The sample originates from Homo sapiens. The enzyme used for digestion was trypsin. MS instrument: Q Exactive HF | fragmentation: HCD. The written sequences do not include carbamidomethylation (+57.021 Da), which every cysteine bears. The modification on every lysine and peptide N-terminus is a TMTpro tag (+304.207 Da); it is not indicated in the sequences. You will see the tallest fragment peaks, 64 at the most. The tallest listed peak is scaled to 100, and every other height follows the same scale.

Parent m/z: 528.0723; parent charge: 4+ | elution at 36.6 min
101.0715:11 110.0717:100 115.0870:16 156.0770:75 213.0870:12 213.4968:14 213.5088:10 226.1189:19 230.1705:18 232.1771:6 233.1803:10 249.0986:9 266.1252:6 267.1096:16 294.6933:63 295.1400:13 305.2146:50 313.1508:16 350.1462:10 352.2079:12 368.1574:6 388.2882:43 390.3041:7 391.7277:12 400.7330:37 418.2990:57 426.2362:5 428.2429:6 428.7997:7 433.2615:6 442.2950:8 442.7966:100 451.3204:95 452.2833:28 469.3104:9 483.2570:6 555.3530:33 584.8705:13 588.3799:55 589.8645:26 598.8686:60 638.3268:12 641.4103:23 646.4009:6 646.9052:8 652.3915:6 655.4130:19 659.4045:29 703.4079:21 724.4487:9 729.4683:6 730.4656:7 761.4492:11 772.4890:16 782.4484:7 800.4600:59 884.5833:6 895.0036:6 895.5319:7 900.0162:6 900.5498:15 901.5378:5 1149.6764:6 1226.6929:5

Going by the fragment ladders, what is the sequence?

With a charge of 4+, the precursor at m/z 528.0723 amounts to 2108.260 Da as a neutral molecule.

Take water plus a proton (19.018) as the start and read the y series from the C-terminus:
y1 451.3204: +432.3026 = K(+304.21)
y2 588.3799: +137.0595 = H
y3 703.4079: +115.0280 = D
y4 800.4600: +97.0521 = P
Going from the last y ion to the whole peptide (MH+): 1308.81 = a gap, left open

From the N-terminus, the b series, with one proton (1.007) as its origin:
b1 452.2833: +451.2760 = F with the terminal +304.21
b2 884.5833: +432.3000 = K(+304.21)

Joining the ladders at b 884.5833 and y 800.4600: 425.23 = a gap, left open

So far the sequence reads FK[gap 425.23]PDHK, with masses in place of the unread parts.

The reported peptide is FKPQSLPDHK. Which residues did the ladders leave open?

PQSL weighs 425.227, for the gap of 425.23.
Calculated mass 2108.256 Da; observed 2108.260 Da.

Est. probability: 99%
Fragment matches:
101.0715  imm(Q)
110.0717  imm(H)
213.0870  internal PD
226.1189  internal PQ
294.6933  y2++
295.1400  internal PQS-H2O
305.2146  cleaved tag
313.1508  internal PQS
350.1462  internal PDH
352.2079  y3++
391.7277  y4-H2O++
400.7330  y4++
426.2362  internal PQSL
442.7966  b2++
451.3204  y1
452.2833  b1
555.3530  b4++
588.3799  y2
589.8645  b5-H2O++
598.8686  b5++
646.4009  b6-H2O++
646.9052  b6-H2O++ isotope
655.4130  b6++
703.4079  y3
761.4492  b8++
782.4484  y4-H2O
800.4600  y4
884.5833  b2
895.5319  y5-H2O